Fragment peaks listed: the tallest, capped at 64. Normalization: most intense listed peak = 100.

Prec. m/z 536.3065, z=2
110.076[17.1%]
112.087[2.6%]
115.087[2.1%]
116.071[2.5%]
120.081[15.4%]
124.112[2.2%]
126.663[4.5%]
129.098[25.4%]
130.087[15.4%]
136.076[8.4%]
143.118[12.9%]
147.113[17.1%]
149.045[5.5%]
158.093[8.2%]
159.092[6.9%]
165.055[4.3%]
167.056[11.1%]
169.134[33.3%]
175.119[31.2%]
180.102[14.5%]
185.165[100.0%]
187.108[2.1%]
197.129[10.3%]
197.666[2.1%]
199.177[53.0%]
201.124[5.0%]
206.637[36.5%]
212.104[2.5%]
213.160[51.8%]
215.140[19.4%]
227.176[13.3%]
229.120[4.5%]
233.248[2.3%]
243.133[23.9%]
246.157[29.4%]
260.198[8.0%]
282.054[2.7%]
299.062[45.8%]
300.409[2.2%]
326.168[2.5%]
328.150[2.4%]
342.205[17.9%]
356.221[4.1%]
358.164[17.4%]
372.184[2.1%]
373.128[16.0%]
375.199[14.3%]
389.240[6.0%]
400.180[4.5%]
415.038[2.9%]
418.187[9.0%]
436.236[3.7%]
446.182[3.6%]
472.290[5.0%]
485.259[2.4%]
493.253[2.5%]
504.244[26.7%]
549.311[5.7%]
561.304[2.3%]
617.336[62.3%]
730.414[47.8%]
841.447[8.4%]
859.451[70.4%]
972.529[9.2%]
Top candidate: VLEILEEAR (prob. 99%)
Modifications: none | Monoisotopic mass: 1070.5972 Da | Precursor mass error: +1.2 ppm | Intensity explained: 54% | Taxon: Pyrococcus furiosus | Observed mass: 1070.598 Da | Order not shown by the fragments: none
Assignments:
imm. R-NH3: 112.087
y1-NH3: 158.093
y1: 175.119
a2: 185.165
b2: 213.160
int(LE-CO): 215.140
int(IL): 227.176
int(LE): 243.133
y2: 246.157
b3: 342.205
int(LEI): 356.221
y3: 375.199
int(EILE): 485.259
y4: 504.244
y5: 617.336
y6: 730.414
y7-H2O: 841.447
y7: 859.451
y8: 972.529

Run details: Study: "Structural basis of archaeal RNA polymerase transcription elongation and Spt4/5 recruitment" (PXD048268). The sample under study is from Pyrococcus furiosus. The sample: material: His-tag affinity eluate from cell lysate; genotype: His-tagged rpoD (RNA polymerase subunit D); treatment: pulldown bait: His-tagged RNA polymerase; time: 12 hours growth; medium: half-strength SME with yeast extract, peptone, pyruvate; setting: 95 °C, anaerobic. The proteins underwent trypsin digestion. The peptides were measured on Q Exactive HF.